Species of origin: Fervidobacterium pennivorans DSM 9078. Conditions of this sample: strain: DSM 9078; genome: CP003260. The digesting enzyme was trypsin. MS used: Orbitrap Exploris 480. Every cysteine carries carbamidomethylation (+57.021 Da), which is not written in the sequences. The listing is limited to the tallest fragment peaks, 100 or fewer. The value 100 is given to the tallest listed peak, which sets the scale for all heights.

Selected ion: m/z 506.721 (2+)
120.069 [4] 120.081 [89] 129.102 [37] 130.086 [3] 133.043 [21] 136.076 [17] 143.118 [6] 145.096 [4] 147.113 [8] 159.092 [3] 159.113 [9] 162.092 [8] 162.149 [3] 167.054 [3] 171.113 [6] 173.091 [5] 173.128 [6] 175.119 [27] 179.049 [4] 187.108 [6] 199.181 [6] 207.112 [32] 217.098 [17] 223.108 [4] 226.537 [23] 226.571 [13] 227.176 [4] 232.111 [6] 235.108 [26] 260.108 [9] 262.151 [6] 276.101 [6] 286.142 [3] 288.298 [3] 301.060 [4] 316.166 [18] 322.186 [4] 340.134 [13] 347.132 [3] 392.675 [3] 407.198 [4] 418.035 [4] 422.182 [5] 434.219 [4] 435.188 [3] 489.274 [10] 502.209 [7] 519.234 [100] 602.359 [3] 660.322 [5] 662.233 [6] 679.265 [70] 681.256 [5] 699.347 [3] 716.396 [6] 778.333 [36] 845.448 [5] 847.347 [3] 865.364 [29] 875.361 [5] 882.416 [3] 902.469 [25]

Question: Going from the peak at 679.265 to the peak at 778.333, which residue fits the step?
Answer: The distance between the peaks is 99.068, which fits the residue mass of valine (V), 99.068.

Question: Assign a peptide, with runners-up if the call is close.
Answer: FSVCPSCR [very high, 99%]

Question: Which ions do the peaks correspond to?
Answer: [(175.12, "y1"), (422.18, "y3"), (519.23, "y4"), (679.27, "y5"), (340.13, "y5++"), (778.33, "y6"), (865.36, "y7"), (235.11, "b2"), (502.21, "y4-NH3"), (662.23, "y5-NH3"), (847.35, "y7-H2O"), (217.10, "b2-H2O"), (316.17, "b3-H2O"), (207.11, "a2"), (159.11, "internal-SV-CO"), (187.11, "internal-SV"), (232.11, "internal-VC-CO"), (260.11, "internal-VC"), (120.08, "immonium F"), (133.04, "immonium C(cam)")]

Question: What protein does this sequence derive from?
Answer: Prepilin signal peptidase PulO-like peptidase (Ferpe_1287, H9UCX4), residues 39 to 46.

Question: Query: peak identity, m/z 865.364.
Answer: The signal at m/z 865.364 is annotated y7: the last 7 residues (SVCPSCR), charge 1+.